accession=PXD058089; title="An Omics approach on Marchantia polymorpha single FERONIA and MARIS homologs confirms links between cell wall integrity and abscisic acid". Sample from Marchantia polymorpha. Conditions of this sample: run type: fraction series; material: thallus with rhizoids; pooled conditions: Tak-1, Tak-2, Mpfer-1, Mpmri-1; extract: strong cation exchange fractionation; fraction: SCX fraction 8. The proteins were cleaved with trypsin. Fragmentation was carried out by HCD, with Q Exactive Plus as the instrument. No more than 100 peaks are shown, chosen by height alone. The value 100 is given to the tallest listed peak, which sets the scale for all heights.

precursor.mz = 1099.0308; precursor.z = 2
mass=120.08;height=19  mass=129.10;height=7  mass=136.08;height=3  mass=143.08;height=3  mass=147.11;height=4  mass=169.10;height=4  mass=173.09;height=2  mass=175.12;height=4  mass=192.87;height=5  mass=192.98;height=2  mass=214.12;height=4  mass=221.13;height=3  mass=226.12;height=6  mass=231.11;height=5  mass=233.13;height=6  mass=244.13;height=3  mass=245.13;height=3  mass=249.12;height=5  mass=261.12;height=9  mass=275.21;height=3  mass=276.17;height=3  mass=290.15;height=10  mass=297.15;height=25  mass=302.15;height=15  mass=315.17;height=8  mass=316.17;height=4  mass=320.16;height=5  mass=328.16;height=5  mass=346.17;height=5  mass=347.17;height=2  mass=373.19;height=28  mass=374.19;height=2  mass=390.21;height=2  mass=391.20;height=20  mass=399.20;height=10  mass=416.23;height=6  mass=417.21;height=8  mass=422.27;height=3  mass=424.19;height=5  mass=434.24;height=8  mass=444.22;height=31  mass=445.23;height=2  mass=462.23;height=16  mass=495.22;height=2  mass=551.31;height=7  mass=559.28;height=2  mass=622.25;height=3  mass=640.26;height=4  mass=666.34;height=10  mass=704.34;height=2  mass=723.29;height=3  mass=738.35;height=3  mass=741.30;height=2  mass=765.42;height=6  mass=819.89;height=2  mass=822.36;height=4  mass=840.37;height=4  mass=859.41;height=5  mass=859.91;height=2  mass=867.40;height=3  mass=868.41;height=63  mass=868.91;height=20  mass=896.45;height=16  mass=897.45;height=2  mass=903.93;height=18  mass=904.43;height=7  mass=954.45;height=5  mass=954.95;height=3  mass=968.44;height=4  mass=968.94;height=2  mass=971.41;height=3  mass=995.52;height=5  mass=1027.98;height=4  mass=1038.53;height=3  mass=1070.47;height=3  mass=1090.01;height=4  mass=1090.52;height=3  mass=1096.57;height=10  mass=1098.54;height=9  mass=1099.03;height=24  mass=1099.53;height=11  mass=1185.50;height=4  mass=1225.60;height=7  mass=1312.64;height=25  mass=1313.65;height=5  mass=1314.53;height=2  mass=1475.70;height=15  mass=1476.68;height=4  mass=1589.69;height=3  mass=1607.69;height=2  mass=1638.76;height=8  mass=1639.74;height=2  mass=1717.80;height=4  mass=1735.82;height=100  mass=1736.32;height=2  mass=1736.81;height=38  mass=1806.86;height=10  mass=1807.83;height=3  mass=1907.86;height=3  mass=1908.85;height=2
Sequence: AAFTAPYYSETVMVDEFKK (confidence 0.99)
Modifications: none | Chemical formula: C102H149N21O31S | Monoisotopic mass: 2196.0449 Da | Cleavages seen: 17 of 18 | Protein match: Amidohydrolase-related domain-containing protein (Mp_7g01790, A0AAF6BV55) | Observed mass: 2196.047 Da | Residues the ladder does not order: none
Marked peaks: 120.08: imm. F; 129.10: y1-H2O; 136.08: imm. Y; 143.08: b2; 147.11: y1; 169.10: AP internal; 173.09: TA internal; 221.13: FT-CO internal; 231.11: FT-H2O internal; 233.13: PY-CO internal; 249.12: FT internal; 261.12: PY internal; 275.21: y2; 276.17: FK internal; 290.15: b3; 302.15: AFT-H2O internal; 320.16: AFT internal; 373.19: b4-H2O; 374.19: b4-H2O iso1; 391.20: b4; 417.21: FTAP internal; 422.27: y3; 424.19: PYY internal; 434.24: a5; 444.22: b5-H2O; 445.23: b5-H2O iso1; 462.23: b5; 495.22: APYY internal; 551.31: y4; 559.28: b6; 640.26: PYYSE internal; 666.34: y5; 704.34: b7-H2O; 738.35: y12²⁺; 741.30: PYYSET internal; 765.42: y6; 819.89: y13²⁺; 859.41: y14-H2O²⁺; 859.91: y14-H2O²⁺ iso1; 867.40: b8-H2O; 868.41: y14²⁺; 868.91: y14²⁺ iso1; 896.45: y7; 897.45: y7 iso1; 903.93: y15²⁺; 904.43: y15²⁺ iso1; 954.45: y16²⁺; 954.95: y16²⁺ iso1; 995.52: y8; 1027.98: y17²⁺; 1090.01: p-H2O²⁺; 1096.57: y9; 1099.03: p²⁺; 1099.53: p²⁺ iso1; 1225.60: y10; 1312.64: y11; 1313.65: y11 iso1; 1475.70: y12; 1638.76: y13; 1717.80: y14-H2O; 1735.82: y14; 1736.81: y14 iso1; 1806.86: y15